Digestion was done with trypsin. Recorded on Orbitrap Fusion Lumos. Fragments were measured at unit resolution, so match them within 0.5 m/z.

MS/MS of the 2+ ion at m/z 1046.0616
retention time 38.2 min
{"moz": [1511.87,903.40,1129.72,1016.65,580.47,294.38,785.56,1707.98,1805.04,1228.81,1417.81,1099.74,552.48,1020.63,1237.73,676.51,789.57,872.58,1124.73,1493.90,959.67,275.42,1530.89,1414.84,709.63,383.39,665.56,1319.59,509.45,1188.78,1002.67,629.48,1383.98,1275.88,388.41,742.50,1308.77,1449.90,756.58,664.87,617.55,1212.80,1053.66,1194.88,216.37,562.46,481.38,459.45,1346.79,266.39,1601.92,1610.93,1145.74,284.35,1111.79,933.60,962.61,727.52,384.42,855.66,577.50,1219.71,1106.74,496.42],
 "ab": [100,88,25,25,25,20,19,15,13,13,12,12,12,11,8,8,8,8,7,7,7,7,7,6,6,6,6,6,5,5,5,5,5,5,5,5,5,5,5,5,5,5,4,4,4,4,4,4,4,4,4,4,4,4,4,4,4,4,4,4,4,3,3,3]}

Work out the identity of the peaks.
y4	388.41
y5	459.45
y7	617.55
y9	785.56
y10	872.58
y11	959.67
y12	1016.65
y13	1129.72
y14	1228.81
y15	1414.84
y16	1511.87
y16++	756.58
y17	1610.93
y18	1707.98
y19	1805.04
y19++	903.40
y22++	1002.67
b6	481.38
b7	580.47
b10	962.61
b13	1219.71
y13-H2O	1111.79
y16-H2O	1493.90
b7-H2O	562.46
a7	552.48

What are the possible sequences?
SGAAPPVPWVLGSSPASAAIAGK, probability 0.99

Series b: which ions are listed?
b6, b7, b10 and b13.

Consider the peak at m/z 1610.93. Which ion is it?
You are looking at y17 at m/z 1610.93, which corresponds to the last 17 residues (VPWVLGSSPASAAIAGK), charge 1+.

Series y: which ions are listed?
y4, y5, y7, y9, y10, y11, y12, y13, y14, y15, y16, y17, y18, y19 and y22.